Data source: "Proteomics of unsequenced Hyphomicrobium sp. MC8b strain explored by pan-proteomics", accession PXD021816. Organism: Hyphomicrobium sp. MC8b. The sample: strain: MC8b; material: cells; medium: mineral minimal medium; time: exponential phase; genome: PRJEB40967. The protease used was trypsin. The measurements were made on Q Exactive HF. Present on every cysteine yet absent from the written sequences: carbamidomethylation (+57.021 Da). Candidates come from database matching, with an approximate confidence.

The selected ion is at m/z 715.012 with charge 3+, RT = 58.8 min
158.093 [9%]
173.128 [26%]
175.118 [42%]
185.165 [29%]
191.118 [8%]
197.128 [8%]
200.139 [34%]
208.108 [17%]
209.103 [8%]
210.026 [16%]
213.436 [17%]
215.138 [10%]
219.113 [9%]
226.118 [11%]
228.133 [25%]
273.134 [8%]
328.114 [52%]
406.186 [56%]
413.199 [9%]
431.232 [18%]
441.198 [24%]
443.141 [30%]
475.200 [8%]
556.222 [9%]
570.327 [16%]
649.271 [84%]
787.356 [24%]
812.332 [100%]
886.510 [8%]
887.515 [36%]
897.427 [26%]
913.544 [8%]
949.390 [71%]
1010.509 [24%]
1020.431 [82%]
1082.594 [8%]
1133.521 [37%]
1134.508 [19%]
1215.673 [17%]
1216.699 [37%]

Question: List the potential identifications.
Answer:
1. KNLVDPDDIIAHYGADCAR - firm, 99%

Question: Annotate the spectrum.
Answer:
y1-NH3: 158.093
y1: 175.118
internal NL-CO: 200.139
internal AH: 209.103
b2-NH3: 226.118
internal NL: 228.133
internal DPD: 328.114
y3: 406.186
internal PDDI: 441.198
internal DPDD: 443.141
y8²⁺: 475.200
b5: 570.327
y6: 649.271
y14²⁺: 787.356
y7: 812.332
b8: 897.427
y8: 949.390
b9: 1010.509
y9: 1020.431
y10: 1133.521

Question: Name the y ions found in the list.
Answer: y1, y3, y6, y7, y8, y9, y10 and y14.

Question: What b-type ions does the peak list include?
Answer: b5, b8 and b9.